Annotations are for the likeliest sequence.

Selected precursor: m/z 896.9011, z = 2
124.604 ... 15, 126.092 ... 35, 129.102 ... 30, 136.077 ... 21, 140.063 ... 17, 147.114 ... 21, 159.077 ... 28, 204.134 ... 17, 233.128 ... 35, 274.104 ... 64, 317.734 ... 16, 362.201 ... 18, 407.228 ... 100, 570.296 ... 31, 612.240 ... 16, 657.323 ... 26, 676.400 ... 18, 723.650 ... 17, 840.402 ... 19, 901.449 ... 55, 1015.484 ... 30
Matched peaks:
ion	m/z
y(1)	147.114
y(3)	407.228
y(4)	570.296
y(5)	657.323
y(7)	901.449
y(8)	1015.484
b(2)	159.077
b(3)	274.104
y(1)-H2O	129.102
immonium Y	136.077
Top candidate: TGDFNGWNPFSYPYK
Estimated confidence: high
Theoretical neutral mass: 1791.7893 Da; Precursor error: -0.9 ppm; Bonds covered: 8 of 14; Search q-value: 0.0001; From protein: 1,4-alpha-glucan-branching enzyme (GBE1, Q04446); Residues: 101-115; Observed mass: 1791.788 Da; Order not shown by the fragments: T1-G2, F4-W7, P9-F10, P13-Y14

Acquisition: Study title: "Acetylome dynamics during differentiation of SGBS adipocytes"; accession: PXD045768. Sampled organism(s): Homo sapiens. Experimental condition: strain: SGBS; material: differentiating adipocytes (cells); treatment: adipogenic differentiation; extract: acetyl-lysine immunoaffinity enriched peptides. The sample was digested using trypsin. Run on Q Exactive HF.